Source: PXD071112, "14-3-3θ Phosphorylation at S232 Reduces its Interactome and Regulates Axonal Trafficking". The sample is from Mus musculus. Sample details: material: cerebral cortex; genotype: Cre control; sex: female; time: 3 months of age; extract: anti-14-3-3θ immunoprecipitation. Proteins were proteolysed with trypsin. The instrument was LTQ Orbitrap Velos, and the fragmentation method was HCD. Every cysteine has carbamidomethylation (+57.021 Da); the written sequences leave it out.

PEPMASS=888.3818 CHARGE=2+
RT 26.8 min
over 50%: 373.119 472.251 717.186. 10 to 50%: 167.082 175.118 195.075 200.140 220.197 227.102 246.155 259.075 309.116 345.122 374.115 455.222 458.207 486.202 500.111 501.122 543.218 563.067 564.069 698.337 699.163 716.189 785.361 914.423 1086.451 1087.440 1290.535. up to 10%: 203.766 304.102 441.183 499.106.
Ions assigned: 175.118 y1 +R; 246.155 y2 +A; 472.251 y4 +PE; 698.337 y6 +PE; 914.423 y8 +ES; 1086.451 y10 +GD; 1290.535 y12 +GF; 259.075 b2 +[Gln->pyro-Glu]-QM[Oxidation]; 373.119 b3 +N; 486.202 b4 +L; 543.218 b5 +G; 455.222 y4-NH3; 195.075 b2-CH4SO; 309.116 b3-CH4SO; 345.122 a3; 458.207 a4; 227.102 int(PE)
Suggested sequence: [Gln->pyro-Glu]-QM[Oxidation]NLGFGDESPEPEAR - almost certain, 99%
Elemental formula: C74H110N20O29S; Theoretical neutral mass: 1774.7468 Da; Intensity explained: 62%; Backbone bonds with an ion: 10 of 15; Protein: Rho GTPase-activating protein 23 (Arhgap23, Q69ZH9)